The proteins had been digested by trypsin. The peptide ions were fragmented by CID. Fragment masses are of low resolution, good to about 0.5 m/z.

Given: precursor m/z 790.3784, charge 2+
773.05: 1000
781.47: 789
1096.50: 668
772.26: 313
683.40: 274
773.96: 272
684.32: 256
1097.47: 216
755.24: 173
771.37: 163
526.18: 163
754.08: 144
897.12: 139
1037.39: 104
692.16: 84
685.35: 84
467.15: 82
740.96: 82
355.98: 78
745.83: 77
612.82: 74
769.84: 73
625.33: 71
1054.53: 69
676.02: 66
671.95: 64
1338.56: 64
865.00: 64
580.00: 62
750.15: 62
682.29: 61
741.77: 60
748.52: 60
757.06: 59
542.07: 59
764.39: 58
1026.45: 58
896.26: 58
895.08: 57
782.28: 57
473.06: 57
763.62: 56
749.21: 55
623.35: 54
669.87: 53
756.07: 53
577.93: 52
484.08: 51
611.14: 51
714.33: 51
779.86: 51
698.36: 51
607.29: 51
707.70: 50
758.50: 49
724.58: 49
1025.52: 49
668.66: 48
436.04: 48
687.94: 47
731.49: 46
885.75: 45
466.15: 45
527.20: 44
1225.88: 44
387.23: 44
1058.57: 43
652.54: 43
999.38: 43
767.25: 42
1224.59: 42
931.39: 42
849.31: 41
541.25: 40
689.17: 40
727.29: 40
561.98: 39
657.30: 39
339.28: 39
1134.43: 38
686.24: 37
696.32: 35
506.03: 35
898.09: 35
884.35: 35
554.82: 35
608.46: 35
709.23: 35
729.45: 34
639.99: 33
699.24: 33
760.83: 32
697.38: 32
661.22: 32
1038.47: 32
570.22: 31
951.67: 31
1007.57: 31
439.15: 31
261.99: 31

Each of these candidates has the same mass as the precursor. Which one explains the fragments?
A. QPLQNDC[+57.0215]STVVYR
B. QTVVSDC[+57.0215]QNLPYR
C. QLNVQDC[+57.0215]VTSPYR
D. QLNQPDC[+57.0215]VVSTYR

QLNQPDC[+57.0215]VVSTYR, candidate D. Matching the b and y ions to the spectrum gives 6 for A, 1 for B, 8 for C and 15 for D.

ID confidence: 99%
Fragment annotation:
mz,ion
439.15,y3
526.18,y4
625.33,y5
884.35,y7
999.38,y8
1096.50,y9
1338.56,y11
696.32,b6
1054.53,b9
607.29,y5-H2O
466.15,b4-H2O
467.15,b4-NH3
1037.39,b9-NH3
781.47,p-H2O 2+
527.20,y4 13C
1038.47,b9-NH3 13C
1097.47,y9 13C